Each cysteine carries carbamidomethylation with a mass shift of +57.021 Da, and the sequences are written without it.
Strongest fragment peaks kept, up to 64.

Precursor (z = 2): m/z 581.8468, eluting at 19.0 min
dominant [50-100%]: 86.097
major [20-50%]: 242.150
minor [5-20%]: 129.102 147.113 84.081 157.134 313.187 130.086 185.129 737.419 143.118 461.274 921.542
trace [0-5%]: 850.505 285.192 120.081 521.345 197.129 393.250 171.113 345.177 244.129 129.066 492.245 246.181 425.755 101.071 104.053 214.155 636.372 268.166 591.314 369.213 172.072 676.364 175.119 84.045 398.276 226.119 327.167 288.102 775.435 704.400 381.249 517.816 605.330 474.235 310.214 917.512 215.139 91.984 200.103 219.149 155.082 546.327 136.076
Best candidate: AGIALTDKFVK, probability 99%
Modified residues: none | Explained intensity: 90% | Bonds covered: 10 of 10 | Order taken from the database: none
Explained peaks: 147.11: y1; 246.18: y2; 393.25: y3; 521.35: y4; 636.37: y5; 737.42: y6; 369.21: y6++; 850.51: y7; 425.76: y7++; 921.54: y8; 461.27: y8++; 517.82: y9++; 546.33: y10++; 129.07: b2; 242.15: b3; 313.19: b4; 917.51: b9; 129.10: y1-H2O; 130.09: y1-NH3; 101.07: a2; 214.16: a3; 285.19: a4; 143.12: internal-GI-CO; 157.13: internal-IA-CO; 171.11: internal-GI; 185.13: internal-IA; 197.13: internal-LT-H2O; 215.14: internal-LT; 244.13: internal-DK; 327.17: internal-TDK-H2O; 345.18: internal-TDK; 492.25: internal-TDKF; 84.08: Imm-K-NH3; 86.10: Imm-L/I; 120.08: Imm-F

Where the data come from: Source organism: Vibrio anguillarum. Protease: trypsin. The instrument was Q Exactive, and the fragmentation method was HCD.